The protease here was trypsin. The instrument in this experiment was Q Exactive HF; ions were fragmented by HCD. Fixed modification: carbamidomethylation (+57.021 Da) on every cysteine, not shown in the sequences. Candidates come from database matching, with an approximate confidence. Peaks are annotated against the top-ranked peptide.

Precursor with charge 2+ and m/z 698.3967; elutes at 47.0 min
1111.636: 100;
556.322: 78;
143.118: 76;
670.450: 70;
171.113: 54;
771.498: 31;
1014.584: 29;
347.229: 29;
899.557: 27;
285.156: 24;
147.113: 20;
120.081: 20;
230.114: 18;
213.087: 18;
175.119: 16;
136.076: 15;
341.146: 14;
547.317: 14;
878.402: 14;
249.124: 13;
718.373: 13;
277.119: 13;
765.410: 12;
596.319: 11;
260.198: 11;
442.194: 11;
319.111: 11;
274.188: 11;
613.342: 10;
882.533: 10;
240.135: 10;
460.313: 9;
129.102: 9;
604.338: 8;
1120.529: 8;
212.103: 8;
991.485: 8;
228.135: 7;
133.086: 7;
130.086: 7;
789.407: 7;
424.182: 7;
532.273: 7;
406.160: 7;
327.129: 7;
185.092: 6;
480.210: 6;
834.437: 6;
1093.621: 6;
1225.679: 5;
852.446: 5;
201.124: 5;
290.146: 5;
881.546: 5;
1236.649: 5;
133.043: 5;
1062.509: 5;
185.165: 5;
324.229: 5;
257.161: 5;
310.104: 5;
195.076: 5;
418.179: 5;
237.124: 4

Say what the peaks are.
147.113,y1
260.198,y2
347.229,y3
460.313,y4
670.450,y6
771.498,y7
899.557,y8
1014.584,y9
1111.636,y10
556.322,y10++
1225.679,y11
613.342,y11++
171.113,b2
285.156,b3
129.102,y1-H2O
130.086,y1-NH3
881.546,y8-H2O
882.533,y8-NH3
1093.621,y10-H2O
547.317,y10-H2O++
604.338,y11-H2O++
480.210,b5-NH3
143.118,a2
257.161,a3
185.092,int. PD-CO
201.124,int. LS
212.103,int. NP
213.087,int. PD
228.135,int. LN
230.114,int. QT
324.229,int. PLL
327.129,int. NPD
341.146,int. PDQ
442.194,int. PDQT

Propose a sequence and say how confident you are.
1. GLNPDQTPLLSIK, probability 0.99

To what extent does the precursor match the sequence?
The error is +1.4 ppm relative to the theoretical m/z of 698.3957.